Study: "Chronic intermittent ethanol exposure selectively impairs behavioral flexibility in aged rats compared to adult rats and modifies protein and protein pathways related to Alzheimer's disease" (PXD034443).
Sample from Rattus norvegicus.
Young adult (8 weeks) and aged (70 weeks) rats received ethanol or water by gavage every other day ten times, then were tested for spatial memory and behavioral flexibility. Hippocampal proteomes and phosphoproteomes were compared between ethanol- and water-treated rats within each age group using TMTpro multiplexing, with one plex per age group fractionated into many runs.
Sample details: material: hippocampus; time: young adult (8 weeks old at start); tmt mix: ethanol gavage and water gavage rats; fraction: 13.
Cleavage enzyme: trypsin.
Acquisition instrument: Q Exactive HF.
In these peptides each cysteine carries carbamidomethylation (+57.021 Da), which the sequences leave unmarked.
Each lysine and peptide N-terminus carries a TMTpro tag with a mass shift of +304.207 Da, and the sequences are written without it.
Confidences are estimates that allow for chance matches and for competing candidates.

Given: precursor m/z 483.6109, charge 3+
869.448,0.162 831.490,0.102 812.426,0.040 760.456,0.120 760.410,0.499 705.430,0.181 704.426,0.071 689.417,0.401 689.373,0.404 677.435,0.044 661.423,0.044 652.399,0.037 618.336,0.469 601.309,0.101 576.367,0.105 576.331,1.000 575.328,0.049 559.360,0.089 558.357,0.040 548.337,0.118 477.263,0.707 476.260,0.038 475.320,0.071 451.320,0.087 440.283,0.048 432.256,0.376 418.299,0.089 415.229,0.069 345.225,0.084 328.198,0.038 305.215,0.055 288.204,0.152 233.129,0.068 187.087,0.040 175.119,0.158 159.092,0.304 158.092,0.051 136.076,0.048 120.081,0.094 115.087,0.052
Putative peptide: GDVLAAWSGIR, 0.99
Chemical formula: C59[13C]7H106N16[15N]2O18; Calculated monoisotopic mass: 1447.8108 Da; Mass error: +0.0 ppm; Protein: Glycerol-3-phosphate dehydrogenase, mitochondrial (Gpd2, P35571); Residues: 392-402; Neutral mass: 1447.811 Da
Fragment ions:
mz,ion
158.092,y1-NH3
159.092,imm W
175.119,y1
288.204,y2
305.215,whole tag
328.198,y3-NH3
345.225,y3
415.229,y4-NH3
432.256,y4
477.263,b2
548.337,a3
576.331,b3
601.309,y5-NH3
618.336,y5
661.423,a4
689.373,y6
689.417,b4
760.410,y7
760.456,b5
831.490,b6